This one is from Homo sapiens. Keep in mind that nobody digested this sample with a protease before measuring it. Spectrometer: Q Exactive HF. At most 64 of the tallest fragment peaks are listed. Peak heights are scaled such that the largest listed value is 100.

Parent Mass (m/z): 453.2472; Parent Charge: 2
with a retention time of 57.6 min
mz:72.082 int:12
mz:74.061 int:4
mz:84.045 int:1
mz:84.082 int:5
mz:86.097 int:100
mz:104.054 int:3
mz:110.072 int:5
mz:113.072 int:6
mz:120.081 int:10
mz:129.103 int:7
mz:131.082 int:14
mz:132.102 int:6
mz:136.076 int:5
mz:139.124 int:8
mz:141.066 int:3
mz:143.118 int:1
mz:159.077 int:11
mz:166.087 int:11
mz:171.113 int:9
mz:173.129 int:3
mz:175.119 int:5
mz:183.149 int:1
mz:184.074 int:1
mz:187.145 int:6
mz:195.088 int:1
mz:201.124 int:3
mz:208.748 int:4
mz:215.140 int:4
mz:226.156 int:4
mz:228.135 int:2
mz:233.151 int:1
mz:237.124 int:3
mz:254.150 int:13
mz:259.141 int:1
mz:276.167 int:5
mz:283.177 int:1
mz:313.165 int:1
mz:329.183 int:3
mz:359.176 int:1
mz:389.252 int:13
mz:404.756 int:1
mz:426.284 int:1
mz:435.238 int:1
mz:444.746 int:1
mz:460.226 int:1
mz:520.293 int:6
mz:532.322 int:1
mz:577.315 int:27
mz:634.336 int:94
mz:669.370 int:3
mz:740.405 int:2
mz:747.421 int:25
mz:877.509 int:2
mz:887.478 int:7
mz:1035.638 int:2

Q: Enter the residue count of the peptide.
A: It has 9 residues.

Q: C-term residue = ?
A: The residue is arginine (R).

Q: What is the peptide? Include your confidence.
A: GTLGGMLTR, confident, 99%

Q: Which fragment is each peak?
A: 175.119 (y1 +R); 276.167 (y2 +T); 389.252 (y3 +L); 520.293 (y4 +M); 577.315 (y5 +G); 634.336 (y6 +G); 747.421 (y7 +L); 159.077 (b2 +GT); 329.183 (b4 +LG); 259.141 (y2-NH3); 141.066 (b2-H2O); 254.150 (b3-H2O); 131.082 (a2); 143.118 (int. LG-CO); 171.113 (int. LG); 187.145 (int. TL-CO); 215.140 (int. TL); 228.135 (int. LGG); 359.176 (int. LGGM); 74.061 (imm(T)); 86.097 (imm(L/I)); 104.054 (imm(M))

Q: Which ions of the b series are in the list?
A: b2 and b4.

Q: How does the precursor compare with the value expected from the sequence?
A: Expected m/z 453.2473; deviation -0.2 ppm.